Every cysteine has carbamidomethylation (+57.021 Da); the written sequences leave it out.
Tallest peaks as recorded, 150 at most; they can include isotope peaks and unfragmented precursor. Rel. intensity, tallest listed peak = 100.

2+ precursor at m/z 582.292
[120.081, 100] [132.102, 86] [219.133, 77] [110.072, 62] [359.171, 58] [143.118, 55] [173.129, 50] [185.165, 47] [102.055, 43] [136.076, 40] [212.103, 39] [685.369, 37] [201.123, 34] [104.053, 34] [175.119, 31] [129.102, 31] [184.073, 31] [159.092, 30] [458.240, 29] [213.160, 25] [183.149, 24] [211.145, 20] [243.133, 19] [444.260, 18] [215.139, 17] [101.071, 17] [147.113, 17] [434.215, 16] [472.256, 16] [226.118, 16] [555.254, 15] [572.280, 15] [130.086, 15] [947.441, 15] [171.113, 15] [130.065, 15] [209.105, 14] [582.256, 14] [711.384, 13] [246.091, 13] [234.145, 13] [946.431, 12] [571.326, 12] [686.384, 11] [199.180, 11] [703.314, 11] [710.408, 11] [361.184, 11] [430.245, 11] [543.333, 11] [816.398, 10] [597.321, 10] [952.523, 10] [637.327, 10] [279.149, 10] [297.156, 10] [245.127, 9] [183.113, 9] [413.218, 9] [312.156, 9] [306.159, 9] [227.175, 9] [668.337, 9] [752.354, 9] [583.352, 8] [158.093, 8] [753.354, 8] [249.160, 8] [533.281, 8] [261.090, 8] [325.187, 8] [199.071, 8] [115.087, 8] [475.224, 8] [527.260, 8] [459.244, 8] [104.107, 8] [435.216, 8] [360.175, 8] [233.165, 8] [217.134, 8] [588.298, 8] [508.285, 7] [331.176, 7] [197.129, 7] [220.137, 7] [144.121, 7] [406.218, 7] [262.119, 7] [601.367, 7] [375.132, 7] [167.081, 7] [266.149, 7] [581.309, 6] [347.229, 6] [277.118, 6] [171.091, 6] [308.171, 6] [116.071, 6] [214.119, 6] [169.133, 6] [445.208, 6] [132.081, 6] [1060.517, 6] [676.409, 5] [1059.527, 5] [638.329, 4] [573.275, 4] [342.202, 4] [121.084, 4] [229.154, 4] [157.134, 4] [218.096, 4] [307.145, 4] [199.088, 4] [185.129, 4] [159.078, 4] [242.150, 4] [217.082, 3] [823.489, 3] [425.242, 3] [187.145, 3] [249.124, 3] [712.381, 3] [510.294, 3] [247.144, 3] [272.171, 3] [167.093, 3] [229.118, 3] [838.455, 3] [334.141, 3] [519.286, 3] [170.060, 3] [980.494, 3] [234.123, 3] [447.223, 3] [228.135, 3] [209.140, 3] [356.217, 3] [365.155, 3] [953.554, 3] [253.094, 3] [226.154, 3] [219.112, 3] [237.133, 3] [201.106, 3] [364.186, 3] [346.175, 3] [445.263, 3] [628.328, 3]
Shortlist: {"IPNFVNMESL": "high"}
PTMs: none; Chemical formula: C52H82N12O16S; Theoretical neutral mass: 1162.5692 Da; Share of listed intensity explained: 35%; Cleavages seen: 8 of 9; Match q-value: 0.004; Source protein: Saccharopine dehydrogenase [NAD(+), L-lysine-forming] (lys-4, Q7SFX6); Residues: 253-262; Order not shown by the fragments: I1-P2
Marked peaks:
  102.055 imm E
  104.053 imm M
  120.081 imm F
  121.084 imm F iso1
  132.102 y1
  183.149 a2
  201.123 y2-H2O
  211.145 b2
  219.133 y2
  220.137 y2 iso1
  325.187 b3
  359.171 int PNF
  360.175 int PNF iso1
  375.132 int NME
  444.260 a4
  445.263 a4 iso1
  458.240 int PNFV
  459.244 int PNFV iso1
  472.256 b4
  543.333 a5
  571.326 b5
  572.280 int PNFVN
  668.337 b6-NH3
  685.369 b6
  816.398 b7

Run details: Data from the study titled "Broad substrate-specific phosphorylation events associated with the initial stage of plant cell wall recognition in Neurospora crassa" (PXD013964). The biological source of the sample is Neurospora crassa. Sample conditions: strain: FGSC 2489; genotype: wild type; medium: Vogel's salts, pre-grown on 2% sucrose; treatment: glucomannodextrins; dose: 2 mM; time: 2 minute. The enzyme used for digestion was trypsin. Note that the instrument was Q Exactive.